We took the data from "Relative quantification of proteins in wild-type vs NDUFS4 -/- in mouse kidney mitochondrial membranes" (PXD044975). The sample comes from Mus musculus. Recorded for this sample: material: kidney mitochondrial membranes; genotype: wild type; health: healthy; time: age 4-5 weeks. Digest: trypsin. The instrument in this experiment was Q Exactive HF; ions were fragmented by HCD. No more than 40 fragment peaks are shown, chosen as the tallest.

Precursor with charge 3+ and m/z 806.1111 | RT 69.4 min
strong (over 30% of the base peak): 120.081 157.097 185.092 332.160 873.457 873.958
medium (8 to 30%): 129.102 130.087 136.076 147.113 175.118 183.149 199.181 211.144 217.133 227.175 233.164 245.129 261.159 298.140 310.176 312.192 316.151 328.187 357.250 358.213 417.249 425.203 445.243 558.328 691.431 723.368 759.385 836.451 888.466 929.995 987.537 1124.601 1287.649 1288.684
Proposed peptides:
#1 SPFLILPLTFYHVVDETSPLK (prob. 0.99)
Molecular formula: C117H178N24O31
Theoretical neutral mass: 2415.3090 Da
Error: +1.0 ppm
Intensity explained: 83%
Bond coverage: 11 of 20
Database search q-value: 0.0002
Protein match: ATP-sensitive inward rectifier potassium channel 10 (Kcnj10, Q9JM63)
Position in protein: 246-266
Taxon: Mus musculus
Precursor neutral mass: 2415.311 Da
Peptide ends: one end was not made by the enzyme
Marked peaks:
mz,ion
147.113,y1
357.250,y3
888.466,y8
987.537,y9
1124.601,y10
1287.649,y11
873.457,y15++
929.995,y16++
185.092,b2
332.160,b3
445.243,b4
558.328,b5
129.102,y1-H2O
130.087,y1-NH3
759.385,y13-H2O++
157.097,a2
417.249,a4
183.149,internal LP-CO
199.181,internal LI-CO
211.144,internal LP
217.133,internal PF-CO
227.175,internal LI
233.164,internal FL-CO
245.129,internal PF
261.159,internal FL
312.192,internal PLT
358.213,internal PFL
120.081,immonium F
136.076,immonium Y
873.958,y15++ isotope